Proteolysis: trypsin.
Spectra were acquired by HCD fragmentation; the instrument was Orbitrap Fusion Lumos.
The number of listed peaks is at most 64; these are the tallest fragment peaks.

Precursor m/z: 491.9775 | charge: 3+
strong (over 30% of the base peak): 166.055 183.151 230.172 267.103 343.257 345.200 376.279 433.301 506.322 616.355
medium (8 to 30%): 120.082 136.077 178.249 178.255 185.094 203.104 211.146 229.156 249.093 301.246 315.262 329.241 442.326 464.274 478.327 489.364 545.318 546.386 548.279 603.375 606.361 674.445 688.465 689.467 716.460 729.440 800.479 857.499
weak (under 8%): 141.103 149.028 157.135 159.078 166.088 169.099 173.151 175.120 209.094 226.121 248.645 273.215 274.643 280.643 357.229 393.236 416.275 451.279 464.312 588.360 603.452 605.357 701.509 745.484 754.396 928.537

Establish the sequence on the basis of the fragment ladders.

The uncharged mass of the precursor at m/z 491.9775 (3+) is 1472.911 Da.

From the C-terminus, the y series, with water plus one proton (19.018) as its origin:
y1 376.279: +357.261 = K(+229.16)
y2 433.301: +57.022 = G
y3 546.386: +113.085 = L/I
y ion 674.445: +128.059 = a gap (could be Q, or A + G, in either order)
y ion 745.484: +71.039 = A
Subtract the last y ion from the whole peptide (MH+): 728.43 = a stretch of undetermined residues

b ladder, read from the N-terminal end, beginning with a proton (1.007):
b2 416.275: +415.268 = a gap (could be S + V, after taking off the terminal +229.16, in either order)
b3 545.318: +129.043 = E
b4 616.355: +71.037 = A
b5 729.440: +113.085 = L/I
b6 800.479: +71.039 = A
b7 857.499: +57.020 = G
b8 928.537: +71.038 = A
From the final b ion to the whole peptide (MH+ minus water): 527.37 = a stretch of undetermined residues

These singly charged ions give only part of the sequence: [415.268]EALAGALGK(tmt). Mass does not tell L from I, so L stands for either.

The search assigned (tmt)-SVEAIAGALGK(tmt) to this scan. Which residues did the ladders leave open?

(tmt)-SV accounts for the 415.268 gap (calc. 415.263).
The whole peptide comes to 1472.897 Da, against 1472.911 measured.

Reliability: 0.98
Assigned peaks: 376.279 (y1); 433.301 (y2); 546.386 (y3); 674.445 (y5); 745.484 (y6); 416.275 (b2); 545.318 (b3); 616.355 (b4); 729.440 (b5); 800.479 (b6); 857.499 (b7); 928.537 (b8); 588.360 (a4); 230.172 (cleaved tag)